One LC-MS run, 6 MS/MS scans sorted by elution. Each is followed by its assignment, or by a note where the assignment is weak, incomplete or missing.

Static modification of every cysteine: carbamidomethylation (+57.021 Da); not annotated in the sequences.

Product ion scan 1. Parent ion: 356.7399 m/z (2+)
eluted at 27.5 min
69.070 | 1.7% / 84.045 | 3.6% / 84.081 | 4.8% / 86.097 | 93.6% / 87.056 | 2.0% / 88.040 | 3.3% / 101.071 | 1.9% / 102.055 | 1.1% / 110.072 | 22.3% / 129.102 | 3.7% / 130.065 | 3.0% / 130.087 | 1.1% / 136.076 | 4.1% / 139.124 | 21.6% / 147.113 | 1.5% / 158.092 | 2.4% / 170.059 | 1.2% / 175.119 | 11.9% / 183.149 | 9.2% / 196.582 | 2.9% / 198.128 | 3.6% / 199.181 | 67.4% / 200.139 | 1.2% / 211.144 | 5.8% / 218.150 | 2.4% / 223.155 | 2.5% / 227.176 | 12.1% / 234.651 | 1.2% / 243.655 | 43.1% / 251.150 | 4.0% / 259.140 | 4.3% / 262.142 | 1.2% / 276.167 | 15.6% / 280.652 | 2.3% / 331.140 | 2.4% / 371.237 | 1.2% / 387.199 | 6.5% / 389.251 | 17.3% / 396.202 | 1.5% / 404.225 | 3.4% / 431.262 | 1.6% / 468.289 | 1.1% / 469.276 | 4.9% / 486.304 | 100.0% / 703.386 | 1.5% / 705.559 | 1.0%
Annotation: none
Possible sequences: not identified

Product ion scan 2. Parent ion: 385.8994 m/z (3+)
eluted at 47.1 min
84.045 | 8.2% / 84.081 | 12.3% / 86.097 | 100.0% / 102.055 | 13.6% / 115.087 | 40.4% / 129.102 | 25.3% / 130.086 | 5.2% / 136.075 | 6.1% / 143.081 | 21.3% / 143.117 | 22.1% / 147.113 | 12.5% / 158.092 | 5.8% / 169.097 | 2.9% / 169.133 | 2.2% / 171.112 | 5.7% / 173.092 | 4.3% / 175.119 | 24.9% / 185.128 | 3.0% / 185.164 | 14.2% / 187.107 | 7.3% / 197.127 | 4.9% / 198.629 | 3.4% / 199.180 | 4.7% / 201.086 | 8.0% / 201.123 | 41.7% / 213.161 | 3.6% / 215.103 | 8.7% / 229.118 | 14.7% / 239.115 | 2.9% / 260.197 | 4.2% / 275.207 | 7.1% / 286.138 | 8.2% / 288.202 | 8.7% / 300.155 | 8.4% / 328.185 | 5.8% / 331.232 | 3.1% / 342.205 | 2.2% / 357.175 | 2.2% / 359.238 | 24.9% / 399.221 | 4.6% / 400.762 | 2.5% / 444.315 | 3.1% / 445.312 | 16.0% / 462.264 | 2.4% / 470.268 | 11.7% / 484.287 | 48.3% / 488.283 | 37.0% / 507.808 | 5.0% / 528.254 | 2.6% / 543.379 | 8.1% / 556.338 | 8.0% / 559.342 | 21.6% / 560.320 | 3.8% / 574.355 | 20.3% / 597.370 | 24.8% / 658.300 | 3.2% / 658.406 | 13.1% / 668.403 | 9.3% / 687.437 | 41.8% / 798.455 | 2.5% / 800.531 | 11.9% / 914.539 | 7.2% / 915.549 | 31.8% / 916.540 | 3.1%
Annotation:
175.119 y(1) +R
288.202 y(2) +L
359.238 y(3) +A
488.283 y(4) +E
484.287 b(4)
597.370 b(5) +L
668.403 b(6) +A
158.092 y(1)-NH3
470.268 y(4)-H2O
300.155 internal-DLA
328.185 internal-VDL
399.221 internal-VDLA
84.045 imm(E-H2O)
86.097 imm(L/I)
102.055 imm(E)
Possible sequences:
1. LRVDLAEALR	fairly confident
Calculated monoisotopic mass: 1154.6772 Da; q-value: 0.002; Stretches of unproven order: L1-D4

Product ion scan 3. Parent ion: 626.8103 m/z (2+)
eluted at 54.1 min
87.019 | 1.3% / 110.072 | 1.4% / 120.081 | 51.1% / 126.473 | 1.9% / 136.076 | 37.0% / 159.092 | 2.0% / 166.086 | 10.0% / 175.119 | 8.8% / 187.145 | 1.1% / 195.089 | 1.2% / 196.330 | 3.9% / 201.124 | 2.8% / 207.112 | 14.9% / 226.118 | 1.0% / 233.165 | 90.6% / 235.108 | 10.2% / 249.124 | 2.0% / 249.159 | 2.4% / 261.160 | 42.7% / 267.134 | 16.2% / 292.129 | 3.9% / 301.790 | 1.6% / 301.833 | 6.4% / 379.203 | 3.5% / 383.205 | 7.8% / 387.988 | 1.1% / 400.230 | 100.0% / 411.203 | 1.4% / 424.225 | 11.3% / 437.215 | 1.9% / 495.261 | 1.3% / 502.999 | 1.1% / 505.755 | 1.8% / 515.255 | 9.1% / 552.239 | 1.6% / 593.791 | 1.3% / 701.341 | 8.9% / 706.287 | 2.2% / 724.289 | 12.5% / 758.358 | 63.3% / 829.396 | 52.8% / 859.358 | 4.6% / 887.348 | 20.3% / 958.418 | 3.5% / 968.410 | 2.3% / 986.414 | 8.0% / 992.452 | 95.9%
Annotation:
175.119 y(1) +R
701.341 y(5)
758.358 y(6) +G
829.396 y(7) +A
424.225 b(3) +YLF
495.261 b(4) +A
249.159 a(2)
110.072 imm(H)
120.081 imm(F)
136.076 imm(Y)
Possible sequences:
1. YLFAGM(+15.99)EIHR	doubtful

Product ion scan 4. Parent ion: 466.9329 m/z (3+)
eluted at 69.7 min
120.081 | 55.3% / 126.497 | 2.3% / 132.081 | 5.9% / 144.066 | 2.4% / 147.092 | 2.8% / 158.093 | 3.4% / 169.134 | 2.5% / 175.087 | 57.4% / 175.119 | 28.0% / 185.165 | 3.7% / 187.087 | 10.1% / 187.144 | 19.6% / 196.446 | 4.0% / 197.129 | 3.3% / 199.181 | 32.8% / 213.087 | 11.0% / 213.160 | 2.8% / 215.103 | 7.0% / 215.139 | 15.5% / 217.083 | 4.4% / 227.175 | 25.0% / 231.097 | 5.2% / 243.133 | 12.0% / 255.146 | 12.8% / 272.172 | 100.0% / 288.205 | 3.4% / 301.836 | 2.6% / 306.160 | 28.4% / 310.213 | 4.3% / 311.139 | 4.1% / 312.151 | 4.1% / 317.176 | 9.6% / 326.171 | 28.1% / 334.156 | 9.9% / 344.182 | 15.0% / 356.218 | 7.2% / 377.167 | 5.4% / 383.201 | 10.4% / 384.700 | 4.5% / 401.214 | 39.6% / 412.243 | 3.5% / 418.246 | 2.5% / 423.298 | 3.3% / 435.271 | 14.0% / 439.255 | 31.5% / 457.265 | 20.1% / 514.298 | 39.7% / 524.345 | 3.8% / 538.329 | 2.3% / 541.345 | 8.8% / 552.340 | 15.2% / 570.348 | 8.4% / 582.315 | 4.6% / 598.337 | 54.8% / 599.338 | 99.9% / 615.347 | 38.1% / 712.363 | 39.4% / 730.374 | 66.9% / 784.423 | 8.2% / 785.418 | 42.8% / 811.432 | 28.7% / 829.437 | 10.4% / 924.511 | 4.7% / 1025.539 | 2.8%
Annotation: none
Possible sequences: none found

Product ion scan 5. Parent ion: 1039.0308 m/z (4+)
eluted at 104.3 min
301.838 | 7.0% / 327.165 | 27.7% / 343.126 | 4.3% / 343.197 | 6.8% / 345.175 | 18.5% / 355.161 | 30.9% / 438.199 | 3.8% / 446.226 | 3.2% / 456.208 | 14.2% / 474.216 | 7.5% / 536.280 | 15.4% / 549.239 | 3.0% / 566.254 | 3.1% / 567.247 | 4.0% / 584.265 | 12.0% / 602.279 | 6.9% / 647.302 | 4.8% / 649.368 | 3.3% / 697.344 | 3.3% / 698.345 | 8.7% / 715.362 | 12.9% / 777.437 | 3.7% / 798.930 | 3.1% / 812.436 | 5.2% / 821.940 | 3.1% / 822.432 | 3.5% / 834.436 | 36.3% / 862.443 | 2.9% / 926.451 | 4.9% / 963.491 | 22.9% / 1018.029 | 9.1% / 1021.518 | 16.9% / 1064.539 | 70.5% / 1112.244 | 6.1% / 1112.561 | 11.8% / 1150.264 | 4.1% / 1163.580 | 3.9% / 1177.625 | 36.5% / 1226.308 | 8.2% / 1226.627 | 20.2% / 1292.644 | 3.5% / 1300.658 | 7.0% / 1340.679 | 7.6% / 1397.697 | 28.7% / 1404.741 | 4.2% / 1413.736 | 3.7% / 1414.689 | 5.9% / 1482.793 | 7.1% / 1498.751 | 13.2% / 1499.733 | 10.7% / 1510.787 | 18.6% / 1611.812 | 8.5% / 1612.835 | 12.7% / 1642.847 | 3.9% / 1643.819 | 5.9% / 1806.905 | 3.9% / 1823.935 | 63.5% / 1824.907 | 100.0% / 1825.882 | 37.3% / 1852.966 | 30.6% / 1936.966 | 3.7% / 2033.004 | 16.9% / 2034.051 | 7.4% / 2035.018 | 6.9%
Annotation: none
Possible sequences: unidentified

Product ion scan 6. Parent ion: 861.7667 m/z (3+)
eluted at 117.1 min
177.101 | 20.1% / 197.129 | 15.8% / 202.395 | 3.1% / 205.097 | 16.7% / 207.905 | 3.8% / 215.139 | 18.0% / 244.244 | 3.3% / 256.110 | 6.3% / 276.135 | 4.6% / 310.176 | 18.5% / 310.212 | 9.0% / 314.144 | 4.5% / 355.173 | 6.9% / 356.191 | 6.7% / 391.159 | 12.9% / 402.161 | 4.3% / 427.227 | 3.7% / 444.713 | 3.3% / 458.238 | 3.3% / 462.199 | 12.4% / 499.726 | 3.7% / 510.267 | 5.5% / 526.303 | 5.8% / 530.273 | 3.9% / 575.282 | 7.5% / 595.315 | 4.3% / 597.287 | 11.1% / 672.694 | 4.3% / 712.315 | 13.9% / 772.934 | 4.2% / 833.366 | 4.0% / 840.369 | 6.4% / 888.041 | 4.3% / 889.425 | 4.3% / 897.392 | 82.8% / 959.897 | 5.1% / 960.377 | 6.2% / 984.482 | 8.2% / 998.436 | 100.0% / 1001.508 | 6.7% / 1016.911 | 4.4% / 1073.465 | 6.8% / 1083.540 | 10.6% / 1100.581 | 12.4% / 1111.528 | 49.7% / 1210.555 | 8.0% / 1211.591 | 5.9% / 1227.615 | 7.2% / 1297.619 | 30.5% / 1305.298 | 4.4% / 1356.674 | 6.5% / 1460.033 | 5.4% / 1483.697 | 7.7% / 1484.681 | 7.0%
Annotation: none
Possible sequences: no peptide assigned

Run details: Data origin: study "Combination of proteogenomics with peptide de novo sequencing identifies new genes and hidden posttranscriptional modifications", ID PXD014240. Species of origin: Sordaria macrospora. Sample conditions: strain: R19027 (wild type); genotype: wild type; genome: PRJNA391581; material: mycelium; time: 7 days; medium: BMM liquid medium; method: trypsin digestion, pH 8. Digestion of the proteins employed trypsin.